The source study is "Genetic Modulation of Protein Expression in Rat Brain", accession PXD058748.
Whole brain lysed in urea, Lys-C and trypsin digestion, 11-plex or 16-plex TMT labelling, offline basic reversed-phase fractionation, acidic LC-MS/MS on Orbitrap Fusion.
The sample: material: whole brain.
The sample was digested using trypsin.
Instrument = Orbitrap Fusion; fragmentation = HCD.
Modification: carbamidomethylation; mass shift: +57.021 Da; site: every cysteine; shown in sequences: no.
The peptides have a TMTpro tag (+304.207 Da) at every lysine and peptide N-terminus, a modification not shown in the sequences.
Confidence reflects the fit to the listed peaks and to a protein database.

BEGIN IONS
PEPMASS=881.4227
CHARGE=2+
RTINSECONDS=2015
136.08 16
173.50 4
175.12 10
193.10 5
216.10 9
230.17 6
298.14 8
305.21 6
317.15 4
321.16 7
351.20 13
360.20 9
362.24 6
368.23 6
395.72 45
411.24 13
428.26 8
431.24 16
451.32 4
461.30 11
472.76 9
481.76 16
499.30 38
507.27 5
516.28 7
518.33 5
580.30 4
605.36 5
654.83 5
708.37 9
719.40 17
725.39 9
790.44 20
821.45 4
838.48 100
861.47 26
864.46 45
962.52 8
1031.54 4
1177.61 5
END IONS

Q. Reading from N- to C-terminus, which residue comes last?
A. S (serine).

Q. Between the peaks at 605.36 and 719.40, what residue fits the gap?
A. The peaks are 114.04 apart, matching asparagine (N) with residue mass 114.04.

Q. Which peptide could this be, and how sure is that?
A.
  GVGSNAATSQMAGGYS (confidence 0.99)

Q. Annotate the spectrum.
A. immonium Y (136.08), cleaved tag (305.21), internal-TSQ (317.15), b1 (362.24), b2 (461.30), b3 (518.33), b4 (605.36), b5 (719.40), b6 (790.44), b7 (861.47), b8 (962.52), b9-H2O (1031.54), b10 (1177.61)

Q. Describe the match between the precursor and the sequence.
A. theoretical_mz=881.4235; error=-0.9 ppm.

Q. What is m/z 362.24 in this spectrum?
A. The peak at m/z 362.24 is the ion b1, which here means the first residue (G), charge 1+.

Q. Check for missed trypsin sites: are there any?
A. No site was missed.